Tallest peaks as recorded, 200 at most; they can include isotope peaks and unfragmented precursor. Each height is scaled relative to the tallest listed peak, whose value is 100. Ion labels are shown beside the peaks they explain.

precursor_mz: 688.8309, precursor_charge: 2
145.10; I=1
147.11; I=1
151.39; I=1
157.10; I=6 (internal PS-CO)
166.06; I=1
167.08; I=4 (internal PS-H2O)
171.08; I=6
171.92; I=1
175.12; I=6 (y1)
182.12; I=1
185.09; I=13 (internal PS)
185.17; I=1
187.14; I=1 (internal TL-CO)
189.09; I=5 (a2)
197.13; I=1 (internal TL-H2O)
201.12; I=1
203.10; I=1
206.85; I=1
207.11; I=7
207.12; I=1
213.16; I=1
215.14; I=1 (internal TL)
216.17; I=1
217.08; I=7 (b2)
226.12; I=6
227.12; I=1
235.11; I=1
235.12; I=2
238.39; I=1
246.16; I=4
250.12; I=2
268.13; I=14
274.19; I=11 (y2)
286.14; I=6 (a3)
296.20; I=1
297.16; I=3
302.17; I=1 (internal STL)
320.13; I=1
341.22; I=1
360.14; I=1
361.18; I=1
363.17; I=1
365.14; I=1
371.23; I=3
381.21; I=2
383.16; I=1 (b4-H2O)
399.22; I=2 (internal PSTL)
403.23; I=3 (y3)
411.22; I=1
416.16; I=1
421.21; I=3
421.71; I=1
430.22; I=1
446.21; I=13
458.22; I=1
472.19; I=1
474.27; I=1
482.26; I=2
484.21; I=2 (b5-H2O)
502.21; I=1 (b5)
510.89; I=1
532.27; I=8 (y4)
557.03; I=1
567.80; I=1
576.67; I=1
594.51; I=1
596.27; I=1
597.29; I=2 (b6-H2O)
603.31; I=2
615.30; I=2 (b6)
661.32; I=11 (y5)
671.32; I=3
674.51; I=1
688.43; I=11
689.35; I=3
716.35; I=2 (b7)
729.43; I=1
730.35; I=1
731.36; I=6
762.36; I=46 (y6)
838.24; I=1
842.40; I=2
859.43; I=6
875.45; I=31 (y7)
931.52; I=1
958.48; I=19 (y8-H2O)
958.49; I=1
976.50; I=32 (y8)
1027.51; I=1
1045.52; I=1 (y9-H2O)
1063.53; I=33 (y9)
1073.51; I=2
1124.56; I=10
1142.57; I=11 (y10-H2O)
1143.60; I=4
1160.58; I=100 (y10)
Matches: {"TDPSTLTEEEVR": 0.99}
Mods: none
Error: +0.4 ppm
Share of listed intensity explained: 72%
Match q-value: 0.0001
Protein: Monofunctional C1-tetrahydrofolate synthase, mitochondrial (Mthfd1l, Q3V3R1)
Protein positions: 547-558
Precursor neutral mass: 1375.647 Da
Residues the ladder does not order: T1-D2

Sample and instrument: Origin (species): Mus musculus. The sample: material: RNA pull-down eluate from differentiated neuronal cell lysate; extract: desthiobiotinylated RNA affinity purification. Digestion of the proteins employed trypsin. Mass spectrometer: Q Exactive HF. Fragment m/z values are singly charged equivalents where a charge could be assigned, and as recorded otherwise.